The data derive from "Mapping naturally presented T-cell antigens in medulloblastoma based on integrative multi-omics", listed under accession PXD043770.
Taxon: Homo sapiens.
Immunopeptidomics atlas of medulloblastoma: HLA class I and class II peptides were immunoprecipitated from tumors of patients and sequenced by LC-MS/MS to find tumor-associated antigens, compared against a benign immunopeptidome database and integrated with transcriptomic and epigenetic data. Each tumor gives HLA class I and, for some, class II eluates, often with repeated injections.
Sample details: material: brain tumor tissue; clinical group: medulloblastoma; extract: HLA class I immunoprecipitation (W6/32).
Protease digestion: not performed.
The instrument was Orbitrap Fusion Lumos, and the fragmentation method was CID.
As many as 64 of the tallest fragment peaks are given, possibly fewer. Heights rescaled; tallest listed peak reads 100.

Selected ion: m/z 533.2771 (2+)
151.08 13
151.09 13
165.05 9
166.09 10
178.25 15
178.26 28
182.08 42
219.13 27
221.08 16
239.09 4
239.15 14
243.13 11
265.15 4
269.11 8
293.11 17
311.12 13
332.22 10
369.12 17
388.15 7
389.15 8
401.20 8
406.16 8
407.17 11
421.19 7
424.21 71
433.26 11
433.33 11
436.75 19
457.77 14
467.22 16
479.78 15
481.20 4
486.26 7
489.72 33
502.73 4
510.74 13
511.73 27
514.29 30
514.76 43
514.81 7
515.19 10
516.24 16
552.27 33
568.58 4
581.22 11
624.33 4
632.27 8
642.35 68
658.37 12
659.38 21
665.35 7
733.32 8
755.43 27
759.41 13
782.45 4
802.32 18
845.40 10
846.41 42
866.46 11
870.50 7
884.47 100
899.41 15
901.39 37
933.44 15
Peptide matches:
* TLADLQLEY, very high
Modified residues: none
Theoretical neutral mass: 1064.5390 Da
Precursor error: +0.6 ppm
Bond coverage: 5 of 8
Source protein: Aldo-keto reductase family 1 member A1 (AKR1A1, P14550)
Species: Homo sapiens
Observed mass: 1064.540 Da
Order not shown by the fragments: T1-D4
Fragment ions: 884.47 [b8], 424.21 [y3], 642.35 [b6], 182.08 [y1], 552.27 [y4], 514.29 [b5], 755.43 [b7], 293.11 [y2-H2O], 311.12 [y2], 866.46 [b8-H2O], 401.20 [b4], 665.35 [y5], 624.33 [b6-H2O]
Probably co-isolated: EEFPQTLSL/2 at m/z 532.27, with 219.13 [y2], 332.22 [y3], 406.16 [b3], 433.26 [y4], 658.37 [y6], 845.40 [b7]